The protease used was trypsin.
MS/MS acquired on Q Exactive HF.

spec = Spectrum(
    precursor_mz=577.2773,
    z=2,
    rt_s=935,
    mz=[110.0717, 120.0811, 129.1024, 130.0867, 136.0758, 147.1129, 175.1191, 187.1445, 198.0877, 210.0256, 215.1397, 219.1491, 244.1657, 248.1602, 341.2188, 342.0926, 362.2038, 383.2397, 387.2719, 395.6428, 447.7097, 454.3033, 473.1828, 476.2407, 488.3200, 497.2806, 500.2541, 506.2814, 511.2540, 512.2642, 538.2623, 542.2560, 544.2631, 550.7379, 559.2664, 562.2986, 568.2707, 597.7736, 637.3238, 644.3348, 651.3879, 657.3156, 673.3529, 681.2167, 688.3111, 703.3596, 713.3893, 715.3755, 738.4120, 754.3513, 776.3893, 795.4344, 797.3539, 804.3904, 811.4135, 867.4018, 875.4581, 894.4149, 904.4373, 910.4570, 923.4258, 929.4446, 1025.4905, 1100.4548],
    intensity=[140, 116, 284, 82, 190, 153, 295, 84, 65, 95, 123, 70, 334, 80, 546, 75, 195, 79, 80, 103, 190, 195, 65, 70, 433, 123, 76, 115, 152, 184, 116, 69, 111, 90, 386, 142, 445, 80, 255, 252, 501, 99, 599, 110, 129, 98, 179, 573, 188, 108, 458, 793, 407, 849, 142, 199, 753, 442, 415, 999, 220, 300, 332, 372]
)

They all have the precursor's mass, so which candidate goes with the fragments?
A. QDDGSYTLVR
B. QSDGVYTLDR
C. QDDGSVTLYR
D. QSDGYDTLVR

A
How many b and y ions match? 8 for A, 2 for B, 6 for C and 4 for D.

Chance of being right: 0.99
Fragment annotation: Imm-Y at 136.0758; y1 at 175.1191; b3-NH3 at 342.0926; y3 at 387.2719; y4 at 488.3200; p-H2O++ at 568.2707; y5 at 651.3879; y6 at 738.4120; y7 at 795.4344; y8 at 910.4570; y9 at 1025.4905